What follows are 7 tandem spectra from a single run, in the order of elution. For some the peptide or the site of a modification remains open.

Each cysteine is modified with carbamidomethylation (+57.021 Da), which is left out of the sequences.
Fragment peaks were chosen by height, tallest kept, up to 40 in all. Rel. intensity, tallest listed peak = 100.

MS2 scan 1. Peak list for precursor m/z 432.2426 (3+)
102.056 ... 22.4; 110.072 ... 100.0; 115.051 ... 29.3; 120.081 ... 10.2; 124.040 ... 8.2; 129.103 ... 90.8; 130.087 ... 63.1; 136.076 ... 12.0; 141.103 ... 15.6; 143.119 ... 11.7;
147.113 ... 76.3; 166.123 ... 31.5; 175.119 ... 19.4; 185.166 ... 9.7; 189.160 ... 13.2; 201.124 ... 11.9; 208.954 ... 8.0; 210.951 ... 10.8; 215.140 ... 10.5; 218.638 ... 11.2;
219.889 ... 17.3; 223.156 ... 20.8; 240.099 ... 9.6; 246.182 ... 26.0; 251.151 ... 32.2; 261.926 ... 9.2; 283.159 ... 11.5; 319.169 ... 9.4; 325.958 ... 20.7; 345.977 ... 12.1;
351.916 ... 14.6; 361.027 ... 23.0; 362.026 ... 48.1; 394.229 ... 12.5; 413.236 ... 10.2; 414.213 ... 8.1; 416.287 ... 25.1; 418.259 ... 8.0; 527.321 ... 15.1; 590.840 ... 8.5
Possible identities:
1. HLK[GG]EEQGLVK (90%)
Error: +1.4 ppm
Cleavages seen: 4 of 9
Protein: rRNA-processing protein UTP23 homolog (UTP23, Q9BRU9)
Organism: Homo sapiens
Matched peaks: imm. E 102.056 | imm. H 110.072 | y1-H2O 129.103 | y1-NH3 130.087 | y1 147.113 | a2 223.156 | y2 246.182 | b2 251.151 | y4 416.287 | y5-NH3 527.321

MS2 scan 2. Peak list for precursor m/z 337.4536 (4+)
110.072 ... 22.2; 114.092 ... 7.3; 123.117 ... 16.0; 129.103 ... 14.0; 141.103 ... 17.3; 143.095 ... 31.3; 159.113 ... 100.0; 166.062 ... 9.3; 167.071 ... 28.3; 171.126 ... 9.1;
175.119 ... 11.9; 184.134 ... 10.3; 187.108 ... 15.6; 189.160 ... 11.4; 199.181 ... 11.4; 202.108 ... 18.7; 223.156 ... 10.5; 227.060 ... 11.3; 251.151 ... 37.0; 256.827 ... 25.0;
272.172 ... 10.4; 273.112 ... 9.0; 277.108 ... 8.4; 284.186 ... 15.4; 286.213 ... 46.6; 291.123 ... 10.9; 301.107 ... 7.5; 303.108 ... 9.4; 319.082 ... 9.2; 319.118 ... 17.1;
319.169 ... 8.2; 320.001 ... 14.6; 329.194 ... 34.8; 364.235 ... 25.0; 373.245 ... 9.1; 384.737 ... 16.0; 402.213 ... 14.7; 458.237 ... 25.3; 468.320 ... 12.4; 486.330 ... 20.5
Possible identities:
1. ILHLLGK[GG]EGPR (99%)
Error: +1.7 ppm
Cleavages seen: 5 of 10
Protein: Coatomer subunit gamma-2 (COPG2, Q9UBF2)
Organism: Homo sapiens
Matched peaks: imm. H 110.072 | y1 175.119 | a2 199.181 | y2 272.172 | y3 329.194 | b3 364.235 | y4 458.237

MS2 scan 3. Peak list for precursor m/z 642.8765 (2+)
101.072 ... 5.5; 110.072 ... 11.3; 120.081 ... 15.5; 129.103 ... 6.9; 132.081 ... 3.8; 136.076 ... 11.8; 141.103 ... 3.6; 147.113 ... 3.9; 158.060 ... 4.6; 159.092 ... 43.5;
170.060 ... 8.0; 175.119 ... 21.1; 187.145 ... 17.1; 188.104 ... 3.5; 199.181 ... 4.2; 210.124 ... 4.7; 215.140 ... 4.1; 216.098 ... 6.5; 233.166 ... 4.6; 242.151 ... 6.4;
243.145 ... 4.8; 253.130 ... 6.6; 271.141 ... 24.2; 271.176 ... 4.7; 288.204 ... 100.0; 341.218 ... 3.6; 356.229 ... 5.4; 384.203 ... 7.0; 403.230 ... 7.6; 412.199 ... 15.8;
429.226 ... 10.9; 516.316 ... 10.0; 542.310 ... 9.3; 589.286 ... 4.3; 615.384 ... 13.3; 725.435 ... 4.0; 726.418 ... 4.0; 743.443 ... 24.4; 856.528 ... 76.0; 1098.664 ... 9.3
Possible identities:
1. WK[GG]LQVLDLR (99%)
Error: +2.7 ppm
Cleavages seen: 8 of 8
Matched peaks: imm. Q 101.072 | imm. W 159.092 | y1 175.119 | internal LQ 242.151 | y2-NH3 271.176 | y2 288.204 | internal LQV 341.218 | internal K[GG]L 356.229 | y3 403.230 | b2-NH3 412.199 | b2 429.226 | y4 516.316 | b3 542.310 | y5 615.384 | y6-H2O 725.435 | y6-NH3 726.418 | y6 743.443 | y7 856.528 | y8 1098.664

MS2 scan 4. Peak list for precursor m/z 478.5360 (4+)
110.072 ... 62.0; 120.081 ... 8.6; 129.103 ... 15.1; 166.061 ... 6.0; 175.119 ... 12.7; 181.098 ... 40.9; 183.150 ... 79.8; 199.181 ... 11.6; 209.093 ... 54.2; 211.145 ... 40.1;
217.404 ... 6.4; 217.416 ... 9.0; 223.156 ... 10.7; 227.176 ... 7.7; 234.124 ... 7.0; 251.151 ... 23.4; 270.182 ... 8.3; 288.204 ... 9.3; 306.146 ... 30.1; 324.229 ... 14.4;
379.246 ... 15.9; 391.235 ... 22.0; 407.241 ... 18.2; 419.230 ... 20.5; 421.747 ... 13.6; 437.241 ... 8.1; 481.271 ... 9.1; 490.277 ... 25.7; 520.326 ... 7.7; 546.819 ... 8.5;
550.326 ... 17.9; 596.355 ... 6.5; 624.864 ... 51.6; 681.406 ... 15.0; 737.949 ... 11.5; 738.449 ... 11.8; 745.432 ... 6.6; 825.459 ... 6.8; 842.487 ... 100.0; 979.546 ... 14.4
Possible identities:
1. EPPLLLGVLHPNTK[GG]LR (99%)
Error: +2.5 ppm
Cleavages seen: 10 of 15
Protein: Adipocyte plasma membrane-associated protein (APMAP, Q9HDC9)
Organism: Homo sapiens
Matched peaks: imm. H 110.072 | y1 175.119 | internal PL-CO 183.150 | internal LL-CO 199.181 | b2-H2O 209.093 | internal PL 211.145 | internal LH-CO 223.156 | internal LL 227.176 | internal LH 251.151 | internal LGV 270.182 | y2 288.204 | b3-H2O 306.146 | internal PLL 324.229 | internal GVLH 407.241 | b4-H2O 419.230 | y6²⁺ 421.747 | b4 437.241 | y7-H2O²⁺ 481.271 | y7²⁺ 490.277 | y8²⁺ 546.819 | b5 550.326 | y9²⁺ 596.355 | y10²⁺ 624.864 | y11²⁺ 681.406 | y12²⁺ 737.949 | y12²⁺ isotope 738.449 | y5 745.432 | y6-NH3 825.459 | y6 842.487 | y7 979.546

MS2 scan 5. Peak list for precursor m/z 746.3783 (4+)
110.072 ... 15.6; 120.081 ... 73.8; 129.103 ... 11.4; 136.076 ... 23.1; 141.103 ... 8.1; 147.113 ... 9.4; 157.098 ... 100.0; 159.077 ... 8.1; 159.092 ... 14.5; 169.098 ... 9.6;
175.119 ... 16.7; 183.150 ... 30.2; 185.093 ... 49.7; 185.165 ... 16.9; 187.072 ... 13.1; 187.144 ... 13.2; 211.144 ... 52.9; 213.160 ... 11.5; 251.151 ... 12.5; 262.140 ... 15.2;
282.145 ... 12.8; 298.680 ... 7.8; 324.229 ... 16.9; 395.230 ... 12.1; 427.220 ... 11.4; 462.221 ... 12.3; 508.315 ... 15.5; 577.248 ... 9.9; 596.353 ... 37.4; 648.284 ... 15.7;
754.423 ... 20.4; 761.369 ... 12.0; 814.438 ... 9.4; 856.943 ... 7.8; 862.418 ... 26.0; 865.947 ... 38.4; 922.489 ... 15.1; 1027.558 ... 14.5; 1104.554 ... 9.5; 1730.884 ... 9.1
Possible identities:
1. VLFEDPLFPATDDSLYYK[GG]GTPGPAVR (60%)
2. something else (40%)
Matched peaks: imm. F 120.081 | imm. Y 136.076 | y1 175.119 | a2 185.165 | b2 213.160 | y6²⁺ 298.680 | y6 596.353 | y8 754.423 | b7 814.438

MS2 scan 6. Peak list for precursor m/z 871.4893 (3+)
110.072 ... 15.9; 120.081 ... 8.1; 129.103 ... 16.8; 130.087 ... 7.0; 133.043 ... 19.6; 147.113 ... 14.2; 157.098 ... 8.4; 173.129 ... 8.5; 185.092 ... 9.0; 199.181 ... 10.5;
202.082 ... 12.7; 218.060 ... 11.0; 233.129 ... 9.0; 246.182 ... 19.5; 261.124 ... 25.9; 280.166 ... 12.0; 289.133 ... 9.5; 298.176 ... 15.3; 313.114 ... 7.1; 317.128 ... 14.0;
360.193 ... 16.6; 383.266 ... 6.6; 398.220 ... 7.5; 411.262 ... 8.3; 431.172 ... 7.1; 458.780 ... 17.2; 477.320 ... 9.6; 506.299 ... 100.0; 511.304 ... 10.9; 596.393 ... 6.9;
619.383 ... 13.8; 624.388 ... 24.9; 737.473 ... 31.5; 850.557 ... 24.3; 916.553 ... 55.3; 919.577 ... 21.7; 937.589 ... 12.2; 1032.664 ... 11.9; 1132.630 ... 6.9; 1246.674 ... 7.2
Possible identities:
1. IILHFLISICGVNSEPSLLPYVK (99%)
Error: +0.5 ppm
Cleavages seen: 12 of 22
Protein: Protein furry homolog-like (FRYL, O94915)
Organism: Homo sapiens
Matched peaks: imm. H 110.072 | imm. F 120.081 | y1-H2O 129.103 | y1-NH3 130.087 | imm. C(cam) 133.043 | y1 147.113 | internal GV 157.098 | internal PS 185.092 | a2 199.181 | internal NS 202.082 | internal CG 218.060 | internal PY-CO 233.129 | y2 246.182 | internal PY 261.124 | internal PSL-H2O 280.166 | internal PSL 298.176 | internal CGV 317.128 | internal PYV 360.193 | internal LHF 398.220 | internal PSLL 411.262 | internal CGVN 431.172 | y8²⁺ 458.780 | b4 477.320 | y4 506.299 | internal ILHF 511.304 | a5 596.393 | y5 619.383 | b5 624.388 | b6 737.473 | b7 850.557 | y8 916.553 | b8-H2O 919.577 | b8 937.589 | b9-H2O 1032.664 | y10 1132.630 | y11 1246.674

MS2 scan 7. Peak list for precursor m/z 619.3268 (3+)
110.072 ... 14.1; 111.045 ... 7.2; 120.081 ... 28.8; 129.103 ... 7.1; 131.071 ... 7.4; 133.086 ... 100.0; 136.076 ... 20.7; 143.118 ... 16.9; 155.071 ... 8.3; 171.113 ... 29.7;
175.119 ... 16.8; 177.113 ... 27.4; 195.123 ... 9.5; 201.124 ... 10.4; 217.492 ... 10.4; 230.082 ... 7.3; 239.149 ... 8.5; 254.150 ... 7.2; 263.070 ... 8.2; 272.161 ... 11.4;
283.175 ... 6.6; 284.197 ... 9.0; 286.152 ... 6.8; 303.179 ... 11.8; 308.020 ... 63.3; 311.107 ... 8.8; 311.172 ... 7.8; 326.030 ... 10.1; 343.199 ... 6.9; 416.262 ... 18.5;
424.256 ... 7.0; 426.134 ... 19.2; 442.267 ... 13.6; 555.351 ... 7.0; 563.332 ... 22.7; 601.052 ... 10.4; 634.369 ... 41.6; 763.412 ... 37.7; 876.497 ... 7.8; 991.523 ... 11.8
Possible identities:
1. VAISAIYM[Oxidation]DLEAFLQR (99%)
Error: +1.9 ppm
Cleavages seen: 12 of 15
Protein: Exopolyphosphatase PRUNE1 (PRUNE1, Q86TP1)
Organism: Homo sapiens
Matched peaks: imm. F 120.081 | imm. Y 136.076 | a2 143.118 | b2 171.113 | y1 175.119 | internal IS 201.124 | internal AIS-H2O 254.150 | internal M[Oxidation]D 263.070 | internal AIS 272.161 | b3 284.197 | y2-NH3 286.152 | y2 303.179 | internal YM[Oxidation] 311.107 | internal AISA 343.199 | y3 416.262 | b5-H2O 424.256 | internal YM[Oxidation]D 426.134 | b5 442.267 | b6 555.351 | y4 563.332 | y5 634.369 | y6 763.412 | y7 876.497 | y8 991.523

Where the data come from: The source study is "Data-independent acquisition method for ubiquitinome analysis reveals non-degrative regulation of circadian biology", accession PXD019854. Biological source: Homo sapiens. The sample: strain: U2OS; material: cells; treatment: MG132 (proteasome inhibitor); dose: 10 µM; time: 4 h; medium: DMEM with 10% fetal bovine serum; extract: diGly (K-ε-GG) antibody enrichment; fraction: pool P2. Digestion of the proteins employed trypsin. Instrument used: Q Exactive. Fragmentation used: HCD.